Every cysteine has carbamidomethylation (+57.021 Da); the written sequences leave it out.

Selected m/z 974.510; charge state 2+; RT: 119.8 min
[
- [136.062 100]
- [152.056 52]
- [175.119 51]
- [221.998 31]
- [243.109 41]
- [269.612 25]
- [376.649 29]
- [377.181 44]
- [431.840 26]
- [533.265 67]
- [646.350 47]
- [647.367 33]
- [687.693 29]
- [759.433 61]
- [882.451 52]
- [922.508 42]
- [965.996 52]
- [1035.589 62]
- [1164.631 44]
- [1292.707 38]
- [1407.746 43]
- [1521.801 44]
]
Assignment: ALNQNDKELYILGVSDR
Certainty: confident
Modifications: none
Share of listed intensity explained: 68%
Bonds covered: 12 of 16
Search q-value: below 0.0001
Protein: Anti-sigma-B factor antagonist (rsbV, P66837)
Residues: 69-85
Organism: Staphylococcus aureus
Neutral mass: 1947.005 Da
Stretches of unproven order: A1-L2, N3-Q4, G13-V14, S15-D16
Marked peaks: 175.12 y1, 243.11 internal-NQ, 377.18 y3, 533.27 y5, 646.35 y6, 759.43 y7, 882.45 y15^2+, 922.51 y8, 966.00 prec-NH3^2+, 1035.59 y9, 1164.63 y10, 1292.71 y11, 1407.75 y12, 1521.80 y13

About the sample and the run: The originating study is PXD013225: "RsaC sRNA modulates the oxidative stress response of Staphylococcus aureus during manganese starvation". This one is from Staphylococcus aureus. Digestion enzyme: trypsin.